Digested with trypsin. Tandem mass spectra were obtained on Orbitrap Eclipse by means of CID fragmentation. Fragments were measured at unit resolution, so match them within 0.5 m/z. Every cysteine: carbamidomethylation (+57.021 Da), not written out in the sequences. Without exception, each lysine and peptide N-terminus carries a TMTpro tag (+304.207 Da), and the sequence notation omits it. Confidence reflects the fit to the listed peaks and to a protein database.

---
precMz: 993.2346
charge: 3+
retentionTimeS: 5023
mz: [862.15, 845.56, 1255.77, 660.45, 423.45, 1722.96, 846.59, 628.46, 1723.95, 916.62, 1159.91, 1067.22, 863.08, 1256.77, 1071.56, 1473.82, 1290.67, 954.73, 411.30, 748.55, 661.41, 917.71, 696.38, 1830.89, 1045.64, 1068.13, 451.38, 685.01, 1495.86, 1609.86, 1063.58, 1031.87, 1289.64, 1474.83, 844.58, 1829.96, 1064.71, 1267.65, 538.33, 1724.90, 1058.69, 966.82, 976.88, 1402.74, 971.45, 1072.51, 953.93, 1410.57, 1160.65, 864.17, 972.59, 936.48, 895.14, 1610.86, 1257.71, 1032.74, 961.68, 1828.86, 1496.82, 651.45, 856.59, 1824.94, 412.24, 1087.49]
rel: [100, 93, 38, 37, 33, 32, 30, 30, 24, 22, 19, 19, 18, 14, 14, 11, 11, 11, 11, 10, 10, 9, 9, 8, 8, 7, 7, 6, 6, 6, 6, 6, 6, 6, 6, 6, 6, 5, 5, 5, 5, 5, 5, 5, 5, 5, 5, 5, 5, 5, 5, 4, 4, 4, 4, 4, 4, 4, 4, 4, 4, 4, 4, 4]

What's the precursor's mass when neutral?
(m/z − 1.00728) × 3 = 2976.682 Da.

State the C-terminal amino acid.
K, lysine.

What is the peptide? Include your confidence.
AGAGVPGEQPVDLNLPLEAPPISK
Confidence in the match: firm, 99%
Alternative assignments: none found

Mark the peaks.
423.45 y5 2+, 451.38 y1, 538.33 y2, 628.46 y9 2+, 651.45 y3, 660.45 b5, 661.41 b5 isotope, 685.01 y10 2+, 748.55 y4, 845.56 y5, 846.59 y5 isotope, 862.15 b15 2+, 916.62 y6, 917.71 y6 isotope, 1045.64 y7, 1067.22 b19 2+, 1071.56 b9, 1072.51 b9 isotope, 1159.91 y19 2+, 1255.77 y9, 1256.77 y9 isotope, 1267.65 b11, 1495.86 b13, 1496.82 b13 isotope, 1609.86 b14, 1610.86 b14 isotope, 1722.96 b15, 1723.95 b15 isotope